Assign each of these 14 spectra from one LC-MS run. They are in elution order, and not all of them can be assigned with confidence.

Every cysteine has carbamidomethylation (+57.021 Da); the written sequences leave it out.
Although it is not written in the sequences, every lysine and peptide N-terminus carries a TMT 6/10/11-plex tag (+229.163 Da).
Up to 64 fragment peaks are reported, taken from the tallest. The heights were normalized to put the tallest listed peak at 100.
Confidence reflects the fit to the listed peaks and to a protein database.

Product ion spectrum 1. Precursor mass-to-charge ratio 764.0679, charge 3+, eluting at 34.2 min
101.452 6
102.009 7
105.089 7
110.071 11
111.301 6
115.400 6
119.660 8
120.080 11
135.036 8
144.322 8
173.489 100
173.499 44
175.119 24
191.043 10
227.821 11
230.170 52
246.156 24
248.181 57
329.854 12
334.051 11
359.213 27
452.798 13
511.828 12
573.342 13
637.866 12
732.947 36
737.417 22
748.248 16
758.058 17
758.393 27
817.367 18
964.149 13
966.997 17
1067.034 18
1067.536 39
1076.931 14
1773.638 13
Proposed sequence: ELTGQAASKEPESEEAR (confidence 85%); something else (confidence 15%)
Peaks accounted for:
175.119	y1+
230.170	cleaved tag
246.156	y2+
359.213	b1+
573.342	b3+
737.417	b10++
758.058	parent-H2O+++
758.393	parent-NH3+++
817.367	y7+

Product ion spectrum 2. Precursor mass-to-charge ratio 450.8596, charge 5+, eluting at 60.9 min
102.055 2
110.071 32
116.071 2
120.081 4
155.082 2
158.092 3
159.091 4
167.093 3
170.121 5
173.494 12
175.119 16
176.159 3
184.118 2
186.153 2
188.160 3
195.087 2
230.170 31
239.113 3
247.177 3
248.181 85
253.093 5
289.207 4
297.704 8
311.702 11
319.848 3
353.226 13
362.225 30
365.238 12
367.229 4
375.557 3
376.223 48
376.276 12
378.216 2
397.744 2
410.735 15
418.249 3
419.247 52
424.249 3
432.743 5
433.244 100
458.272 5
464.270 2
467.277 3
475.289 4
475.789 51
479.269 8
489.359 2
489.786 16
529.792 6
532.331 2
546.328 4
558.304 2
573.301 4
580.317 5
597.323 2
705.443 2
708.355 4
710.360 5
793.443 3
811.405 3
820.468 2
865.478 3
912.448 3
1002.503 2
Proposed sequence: no reliable match

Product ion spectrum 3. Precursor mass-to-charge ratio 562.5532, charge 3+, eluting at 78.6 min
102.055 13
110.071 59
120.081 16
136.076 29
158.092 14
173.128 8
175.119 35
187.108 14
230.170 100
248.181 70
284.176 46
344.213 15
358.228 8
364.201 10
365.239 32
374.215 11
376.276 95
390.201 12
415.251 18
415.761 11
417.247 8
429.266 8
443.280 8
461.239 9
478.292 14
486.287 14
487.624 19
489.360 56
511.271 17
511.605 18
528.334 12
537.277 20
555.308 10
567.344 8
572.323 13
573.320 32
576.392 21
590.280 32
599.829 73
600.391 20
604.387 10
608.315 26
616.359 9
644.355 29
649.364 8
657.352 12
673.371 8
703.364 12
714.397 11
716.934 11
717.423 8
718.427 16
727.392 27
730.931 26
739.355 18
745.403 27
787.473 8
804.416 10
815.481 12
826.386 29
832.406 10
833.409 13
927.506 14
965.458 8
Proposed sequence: unassigned
Some peaks fit a peptide that may have been co-isolated: AGAGSATLSMAYAGAR [z=3] - y1+ 175.119, b2+ 358.228, y4+ 374.215, b3+ 429.266, b4+ 486.287, y5+ 537.277, b5+ 573.320, y6+ 608.315, b6+ 644.355, y7+ 739.355, b7+ 745.403, y8+ 826.386

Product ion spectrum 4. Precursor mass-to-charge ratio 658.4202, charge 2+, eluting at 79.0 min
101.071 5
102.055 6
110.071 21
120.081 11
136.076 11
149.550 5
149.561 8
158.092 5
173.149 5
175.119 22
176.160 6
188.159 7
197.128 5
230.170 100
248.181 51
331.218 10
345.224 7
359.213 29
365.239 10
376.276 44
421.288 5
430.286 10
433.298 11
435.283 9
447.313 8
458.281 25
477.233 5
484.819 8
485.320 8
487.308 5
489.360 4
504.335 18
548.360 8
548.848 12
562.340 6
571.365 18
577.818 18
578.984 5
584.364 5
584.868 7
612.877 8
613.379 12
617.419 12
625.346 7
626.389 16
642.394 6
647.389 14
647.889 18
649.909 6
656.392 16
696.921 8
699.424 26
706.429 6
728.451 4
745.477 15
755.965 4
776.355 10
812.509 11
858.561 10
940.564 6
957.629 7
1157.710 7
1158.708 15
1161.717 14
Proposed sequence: EVIQIQK (confidence 90%)
Peaks accounted for:
101.071	immonium Q
102.055	immonium E
230.170	cleaved tag
331.218	a1+
359.213	b1+
376.276	y1+
430.286	a2+
458.281	b2+
487.308	y2-NH3+
504.335	y2+
571.365	b3+
617.419	y3+
649.909	parent-NH3++
699.424	b4+
728.451	y4-NH3+
745.477	y4+
812.509	b5+
858.561	y5+
940.564	b6+
957.629	y6+

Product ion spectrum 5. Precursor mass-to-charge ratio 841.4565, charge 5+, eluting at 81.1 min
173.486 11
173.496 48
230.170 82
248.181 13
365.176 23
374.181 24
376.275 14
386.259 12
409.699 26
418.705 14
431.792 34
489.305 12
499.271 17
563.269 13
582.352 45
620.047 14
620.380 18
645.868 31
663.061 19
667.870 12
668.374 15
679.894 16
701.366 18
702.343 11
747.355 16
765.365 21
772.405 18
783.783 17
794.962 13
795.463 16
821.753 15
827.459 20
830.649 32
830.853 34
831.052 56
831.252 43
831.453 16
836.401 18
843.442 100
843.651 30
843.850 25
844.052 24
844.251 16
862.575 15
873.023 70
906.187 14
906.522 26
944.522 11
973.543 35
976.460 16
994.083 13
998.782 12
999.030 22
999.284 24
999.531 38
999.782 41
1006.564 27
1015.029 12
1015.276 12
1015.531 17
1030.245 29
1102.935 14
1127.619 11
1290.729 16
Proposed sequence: not identified

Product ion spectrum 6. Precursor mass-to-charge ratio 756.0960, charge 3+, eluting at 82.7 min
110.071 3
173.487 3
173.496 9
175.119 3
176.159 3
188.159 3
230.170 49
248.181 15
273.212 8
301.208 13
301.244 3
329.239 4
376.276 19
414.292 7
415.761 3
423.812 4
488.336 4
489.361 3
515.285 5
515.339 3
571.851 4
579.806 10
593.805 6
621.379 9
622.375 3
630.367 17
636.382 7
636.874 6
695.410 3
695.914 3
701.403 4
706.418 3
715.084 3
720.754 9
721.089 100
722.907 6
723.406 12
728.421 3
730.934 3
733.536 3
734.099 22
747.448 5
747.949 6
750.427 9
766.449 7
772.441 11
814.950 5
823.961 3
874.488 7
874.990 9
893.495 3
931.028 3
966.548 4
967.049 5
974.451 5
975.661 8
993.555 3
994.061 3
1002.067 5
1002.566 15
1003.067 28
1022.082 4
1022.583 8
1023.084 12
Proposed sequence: AATDDSATTEVEIKK (confidence 65%); something else (confidence 35%)
Peaks accounted for:
230.170	cleaved tag
273.212	a1+
301.208	b1+
376.276	y1+
423.812	y3++
488.336	y4++
733.536	y2+
750.427	parent-NH3+++
975.661	y4+

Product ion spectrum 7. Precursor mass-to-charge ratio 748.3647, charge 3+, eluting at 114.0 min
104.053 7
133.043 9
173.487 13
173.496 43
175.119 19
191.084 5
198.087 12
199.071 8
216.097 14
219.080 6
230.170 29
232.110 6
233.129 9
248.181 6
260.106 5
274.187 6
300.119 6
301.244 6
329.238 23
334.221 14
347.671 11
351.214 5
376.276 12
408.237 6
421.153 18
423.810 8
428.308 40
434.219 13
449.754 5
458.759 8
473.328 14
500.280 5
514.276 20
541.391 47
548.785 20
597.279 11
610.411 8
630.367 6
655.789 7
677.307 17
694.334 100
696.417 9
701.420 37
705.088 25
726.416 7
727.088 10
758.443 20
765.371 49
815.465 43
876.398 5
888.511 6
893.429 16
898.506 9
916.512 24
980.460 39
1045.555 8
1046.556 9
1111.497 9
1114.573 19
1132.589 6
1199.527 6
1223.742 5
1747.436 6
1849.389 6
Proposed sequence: VVLCGGTESMSQAPYCVR (confidence 99%)
Peaks accounted for:
104.053	immonium M
133.043	immonium C(cam)
175.119	y1+
191.084	int. SM-CO
198.087	int. SQ-H2O
216.097	int. SQ
219.080	int. SM
230.170	cleaved tag
232.110	int. CV-CO
260.106	int. CV
274.187	y2+
301.244	a1+
329.238	b1+
347.671	y5++
421.153	int. PYC
428.308	b2+
434.219	y3+
541.391	b3+
597.279	y4+
677.307	y5-NH3+
694.334	y5+
701.420	b4+
758.443	b5+
765.371	y6+
815.465	b6+
876.398	y7-NH3+
888.511	a7+
893.429	y7+
898.506	b7-H2O+
916.512	b7+
980.460	y8+
1045.555	b8+
1046.556	b8+ iso1
1111.497	y9+
1114.573	b9-H2O+
1132.589	b9+

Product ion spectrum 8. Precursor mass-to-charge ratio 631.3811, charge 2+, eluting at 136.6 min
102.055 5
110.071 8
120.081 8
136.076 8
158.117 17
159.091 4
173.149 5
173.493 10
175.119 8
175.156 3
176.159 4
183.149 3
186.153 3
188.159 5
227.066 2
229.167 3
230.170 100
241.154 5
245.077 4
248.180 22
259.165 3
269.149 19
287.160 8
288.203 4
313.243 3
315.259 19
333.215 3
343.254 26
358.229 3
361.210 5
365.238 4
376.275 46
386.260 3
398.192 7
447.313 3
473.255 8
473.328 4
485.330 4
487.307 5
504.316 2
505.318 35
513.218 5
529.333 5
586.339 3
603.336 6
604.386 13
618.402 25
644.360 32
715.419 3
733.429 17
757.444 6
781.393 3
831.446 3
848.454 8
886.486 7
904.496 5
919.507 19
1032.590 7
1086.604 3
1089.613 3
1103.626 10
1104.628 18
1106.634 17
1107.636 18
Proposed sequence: unidentified

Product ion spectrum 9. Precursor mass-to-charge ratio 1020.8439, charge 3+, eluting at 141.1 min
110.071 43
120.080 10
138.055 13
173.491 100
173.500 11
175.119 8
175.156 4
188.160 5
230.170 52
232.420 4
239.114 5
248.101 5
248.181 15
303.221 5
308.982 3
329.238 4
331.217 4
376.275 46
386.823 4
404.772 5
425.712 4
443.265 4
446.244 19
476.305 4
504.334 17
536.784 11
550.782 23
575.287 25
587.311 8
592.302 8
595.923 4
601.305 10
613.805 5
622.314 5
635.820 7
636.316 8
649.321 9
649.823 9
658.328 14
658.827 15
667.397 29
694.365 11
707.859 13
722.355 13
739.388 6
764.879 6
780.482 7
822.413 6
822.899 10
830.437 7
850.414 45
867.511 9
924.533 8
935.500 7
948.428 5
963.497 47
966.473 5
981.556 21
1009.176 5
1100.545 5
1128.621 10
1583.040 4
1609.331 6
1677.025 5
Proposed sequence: no confident match

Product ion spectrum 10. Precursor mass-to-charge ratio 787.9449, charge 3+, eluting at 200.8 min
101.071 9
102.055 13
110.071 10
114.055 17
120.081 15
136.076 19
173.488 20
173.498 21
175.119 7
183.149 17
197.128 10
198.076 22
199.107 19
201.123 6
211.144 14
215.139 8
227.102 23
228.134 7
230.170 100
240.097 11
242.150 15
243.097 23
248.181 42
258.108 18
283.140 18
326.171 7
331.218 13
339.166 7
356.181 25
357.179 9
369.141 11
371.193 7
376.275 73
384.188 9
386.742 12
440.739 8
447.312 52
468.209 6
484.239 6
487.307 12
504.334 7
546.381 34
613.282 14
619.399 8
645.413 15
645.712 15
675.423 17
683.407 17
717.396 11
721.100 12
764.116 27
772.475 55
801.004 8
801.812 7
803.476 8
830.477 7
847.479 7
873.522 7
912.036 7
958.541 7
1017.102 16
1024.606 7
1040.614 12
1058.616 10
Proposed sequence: no confident match

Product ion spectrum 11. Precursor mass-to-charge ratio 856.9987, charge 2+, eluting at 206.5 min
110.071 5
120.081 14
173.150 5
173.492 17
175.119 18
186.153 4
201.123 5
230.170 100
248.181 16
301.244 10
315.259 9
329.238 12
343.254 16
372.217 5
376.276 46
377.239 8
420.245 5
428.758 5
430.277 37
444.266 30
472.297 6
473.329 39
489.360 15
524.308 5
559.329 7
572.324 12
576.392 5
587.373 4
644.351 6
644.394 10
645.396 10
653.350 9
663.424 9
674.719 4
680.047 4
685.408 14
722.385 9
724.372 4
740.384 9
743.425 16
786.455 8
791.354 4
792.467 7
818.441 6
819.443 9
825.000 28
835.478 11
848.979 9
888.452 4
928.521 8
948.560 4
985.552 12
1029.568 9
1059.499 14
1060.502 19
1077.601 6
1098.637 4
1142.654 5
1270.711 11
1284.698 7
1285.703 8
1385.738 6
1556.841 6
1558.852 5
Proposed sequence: IESYIIEM(+15.99)LK (confidence 99%)
Peaks accounted for:
230.170	cleaved tag
315.259	a1+
343.254	b1+
376.276	y1+
472.297	b2+
489.360	y2+
559.329	b3+
722.385	b4+
825.000	parent-CH4SO++
835.478	b5+
948.560	b6+
1077.601	b7+
Likely co-fragmented peptide: VDQLTAQLADLAAR [z=2] - y1+ 175.119, y4+ 430.277, b2+ 444.266, b3+ 572.324, b4+ 685.408, b5+ 786.455, y9+ 928.521, b7+ 985.552, y10+ 1029.568, b8+ 1098.637, y11+ 1142.654, y12+ 1270.711, b10+ 1284.698, y13+ 1385.738

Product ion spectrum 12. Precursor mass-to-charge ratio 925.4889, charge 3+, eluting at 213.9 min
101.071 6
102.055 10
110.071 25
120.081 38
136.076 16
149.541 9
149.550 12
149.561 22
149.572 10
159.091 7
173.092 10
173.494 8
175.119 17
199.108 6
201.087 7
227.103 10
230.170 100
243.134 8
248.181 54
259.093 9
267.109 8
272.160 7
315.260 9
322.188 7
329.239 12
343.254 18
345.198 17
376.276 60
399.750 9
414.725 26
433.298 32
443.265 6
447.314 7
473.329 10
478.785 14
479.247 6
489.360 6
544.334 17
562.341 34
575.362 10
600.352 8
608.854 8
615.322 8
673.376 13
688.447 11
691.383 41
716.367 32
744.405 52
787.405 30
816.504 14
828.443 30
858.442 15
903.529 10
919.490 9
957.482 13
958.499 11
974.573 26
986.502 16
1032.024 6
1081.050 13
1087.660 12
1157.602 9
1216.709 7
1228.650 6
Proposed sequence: IETGVQQGDEVSVHYDPMIAK (confidence 40%); something else (confidence 60%)
Peaks accounted for:
101.071	immonium Q
102.055	immonium E
110.071	immonium H
136.076	immonium Y
230.170	cleaved tag
315.260	a1+
343.254	b1+
376.276	y1+
447.314	y2+
919.490	parent-H2O+++
1157.602	b9+

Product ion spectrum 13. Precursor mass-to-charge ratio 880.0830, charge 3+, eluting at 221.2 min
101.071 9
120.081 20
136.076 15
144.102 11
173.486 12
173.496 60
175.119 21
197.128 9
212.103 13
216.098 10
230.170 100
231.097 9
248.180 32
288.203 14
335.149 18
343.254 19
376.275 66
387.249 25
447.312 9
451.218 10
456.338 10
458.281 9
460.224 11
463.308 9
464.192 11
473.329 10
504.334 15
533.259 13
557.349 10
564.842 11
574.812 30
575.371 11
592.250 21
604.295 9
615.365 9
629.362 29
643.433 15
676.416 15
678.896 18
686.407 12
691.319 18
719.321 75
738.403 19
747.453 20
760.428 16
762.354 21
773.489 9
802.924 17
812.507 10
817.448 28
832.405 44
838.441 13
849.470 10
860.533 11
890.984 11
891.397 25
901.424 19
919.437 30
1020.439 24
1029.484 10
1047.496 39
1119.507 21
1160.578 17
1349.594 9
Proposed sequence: not identified

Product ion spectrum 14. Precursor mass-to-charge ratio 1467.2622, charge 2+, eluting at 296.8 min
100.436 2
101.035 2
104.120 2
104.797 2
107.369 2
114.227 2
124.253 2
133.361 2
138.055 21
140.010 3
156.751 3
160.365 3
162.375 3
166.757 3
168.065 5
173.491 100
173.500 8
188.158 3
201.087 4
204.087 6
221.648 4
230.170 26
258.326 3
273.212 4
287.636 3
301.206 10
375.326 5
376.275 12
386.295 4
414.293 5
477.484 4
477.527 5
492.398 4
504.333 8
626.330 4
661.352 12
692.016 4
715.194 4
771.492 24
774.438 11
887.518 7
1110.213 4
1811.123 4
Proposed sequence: ALCSLICEEMNILGAEEPGIQK (confidence 90%)
Peaks accounted for:
230.170	cleaved tag
273.212	a1+
301.206	b1+
376.275	y1+
386.295	a2+
414.293	b2+
504.333	y2+
661.352	b4+
771.492	y5+
774.438	b5+
887.518	b6+

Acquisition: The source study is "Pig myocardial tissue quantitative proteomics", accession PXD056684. organism=Sus scrofa domesticus. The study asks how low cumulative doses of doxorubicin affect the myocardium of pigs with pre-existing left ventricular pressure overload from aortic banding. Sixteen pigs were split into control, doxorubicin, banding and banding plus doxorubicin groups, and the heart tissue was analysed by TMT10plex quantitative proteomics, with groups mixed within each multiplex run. Sample details: strain: Large White; material: myocardial tissue. The protease here was trypsin. Precursors were fragmented using HCD; instrument: Orbitrap Fusion.